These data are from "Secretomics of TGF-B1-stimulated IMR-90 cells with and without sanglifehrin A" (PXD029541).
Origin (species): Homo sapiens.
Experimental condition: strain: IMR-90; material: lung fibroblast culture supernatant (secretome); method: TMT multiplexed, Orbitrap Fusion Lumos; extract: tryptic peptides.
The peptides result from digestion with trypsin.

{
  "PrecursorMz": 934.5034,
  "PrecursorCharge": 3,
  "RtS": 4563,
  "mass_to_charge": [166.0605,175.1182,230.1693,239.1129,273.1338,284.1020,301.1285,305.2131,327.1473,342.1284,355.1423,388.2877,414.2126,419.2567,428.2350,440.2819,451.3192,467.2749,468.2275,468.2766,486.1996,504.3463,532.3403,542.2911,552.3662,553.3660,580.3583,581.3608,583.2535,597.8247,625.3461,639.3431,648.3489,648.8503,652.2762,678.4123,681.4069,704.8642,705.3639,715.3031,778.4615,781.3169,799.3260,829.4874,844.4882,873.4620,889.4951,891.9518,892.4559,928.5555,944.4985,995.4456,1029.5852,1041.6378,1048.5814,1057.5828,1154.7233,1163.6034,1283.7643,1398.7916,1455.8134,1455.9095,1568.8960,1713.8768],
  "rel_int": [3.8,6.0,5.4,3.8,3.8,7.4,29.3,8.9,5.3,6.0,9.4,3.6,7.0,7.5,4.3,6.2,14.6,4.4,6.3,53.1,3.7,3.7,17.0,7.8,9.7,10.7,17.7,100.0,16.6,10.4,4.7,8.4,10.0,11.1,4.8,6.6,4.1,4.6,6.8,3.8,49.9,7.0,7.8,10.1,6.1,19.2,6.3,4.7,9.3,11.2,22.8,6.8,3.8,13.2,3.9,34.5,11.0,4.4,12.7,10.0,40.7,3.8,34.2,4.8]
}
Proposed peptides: {"[+304.2071]-NLPEDAIHTMIENLQPETK[+304.2071]": "confident"}
Modified residues: a TMTpro tag on the N-terminus and a TMTpro tag on K19; Precursor mass error: -1.5 ppm; Intensity explained: 34%; Bonds covered: 12 of 18; Species: Homo sapiens; Precursor neutral mass: 2800.488 Da; Stretches of unproven order: P3-D5, M10-N13, L14-Q15
Fragment assignments:
- whole tag, 305.2131
- int. PED, 342.1284
- b1, 419.2567
- y1, 451.3192
- a2, 504.3463
- b2, 532.3403
- y2, 552.3662
- b8++, 597.8247
- b9-H2O++, 639.3431
- b9++, 648.3489
- b9++ 13C, 648.8503
- y3, 681.4069
- b10-H2O++, 704.8642
- b10-H2O++ 13C, 705.3639
- y4, 778.4615
- b5, 873.4620
- y5-NH3, 889.4951
- b13++, 891.9518
- b13++ 13C, 892.4559
- b6, 944.4985
- a7, 1029.5852
- b7, 1057.5828